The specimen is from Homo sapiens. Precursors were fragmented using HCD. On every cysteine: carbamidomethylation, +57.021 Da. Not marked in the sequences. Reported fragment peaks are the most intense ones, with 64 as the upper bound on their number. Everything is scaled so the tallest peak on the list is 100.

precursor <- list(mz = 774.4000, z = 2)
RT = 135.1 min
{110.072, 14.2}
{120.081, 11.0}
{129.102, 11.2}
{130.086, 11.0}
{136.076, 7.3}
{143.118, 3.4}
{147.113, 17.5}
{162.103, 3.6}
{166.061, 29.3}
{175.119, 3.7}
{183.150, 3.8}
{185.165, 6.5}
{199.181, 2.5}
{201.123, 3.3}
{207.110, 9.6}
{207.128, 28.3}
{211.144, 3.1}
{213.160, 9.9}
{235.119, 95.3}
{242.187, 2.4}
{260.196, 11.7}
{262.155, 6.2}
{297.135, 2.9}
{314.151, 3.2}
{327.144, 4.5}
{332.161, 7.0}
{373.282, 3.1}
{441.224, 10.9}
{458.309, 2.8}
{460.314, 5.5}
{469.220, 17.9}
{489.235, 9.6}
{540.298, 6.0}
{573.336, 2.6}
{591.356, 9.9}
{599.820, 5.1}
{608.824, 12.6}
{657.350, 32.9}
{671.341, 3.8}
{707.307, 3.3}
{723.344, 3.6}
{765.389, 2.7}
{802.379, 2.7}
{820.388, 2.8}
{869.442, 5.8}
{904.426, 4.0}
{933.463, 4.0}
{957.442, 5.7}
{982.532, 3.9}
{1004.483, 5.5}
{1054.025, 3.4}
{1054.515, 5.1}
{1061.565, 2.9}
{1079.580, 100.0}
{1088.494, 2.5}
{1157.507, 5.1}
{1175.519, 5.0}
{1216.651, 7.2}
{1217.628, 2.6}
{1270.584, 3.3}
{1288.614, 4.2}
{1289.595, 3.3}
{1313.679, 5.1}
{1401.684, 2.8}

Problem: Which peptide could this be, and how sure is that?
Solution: {"SFPHPLYN(+0.98)MSLLK": 0.99}

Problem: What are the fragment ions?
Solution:
| m/z | ion |
|---|---|
| 1079.580 | y9 |
| 235.119 | int(PH) |
| 657.350 | y11++ |
| 469.220 | b4 |
| 147.113 | y1 |
| 110.072 | Imm-H |
| 608.824 | y10++ |
| 260.196 | y2 |
| 129.102 | y1-H2O |
| 130.086 | y1-NH3 |
| 120.081 | Imm-F |
| 441.224 | a4 |
| 591.356 | y5 |
| 489.235 | int(PLYN(+0.98)) |
| 207.110 | a2 |
| 136.076 | Imm-Y |
| 1216.651 | y10 |
| 332.161 | b3 |
| 540.298 | y9++ |
| 869.442 | y7 |
| 957.442 | b8 |
| 460.314 | y4 |
| 599.820 | y10-H2O++ |
| 1313.679 | y11 |
| 1157.507 | b10-H2O |
| 1175.519 | b10 |
| 1288.614 | b11 |
| 982.532 | y8 |
| 183.150 | int(PL-CO) |
| 723.344 | int(PHPLYN(+0.98)) |
| 201.123 | int(SL) |
| 1270.584 | b11-H2O |
| 707.307 | int(PLYN(+0.98)MS) |
| 314.151 | b3-H2O |
| 373.282 | y3 |
| 211.144 | int(PL) |
| 1061.565 | y9-H2O |
| 1401.684 | b12 |
| 765.389 | precursor-H2O++ |
| 573.336 | y5-H2O |
| 1088.494 | b9 |
| 242.187 | y2-H2O |

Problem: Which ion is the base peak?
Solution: m/z 1079.580 is due to y9, that is, the last 9 residues (PLYNMSLLK), charge 1+.

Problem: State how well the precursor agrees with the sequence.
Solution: The deviation from the calculated m/z of 774.4000 is 0.0 ppm.

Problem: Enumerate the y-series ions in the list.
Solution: y1, y2, y3, y4, y5, y7, y8, y9, y10 and y11.

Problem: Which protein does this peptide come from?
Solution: Kallikrein-2 (KLK2, P20151), residues 95 to 107.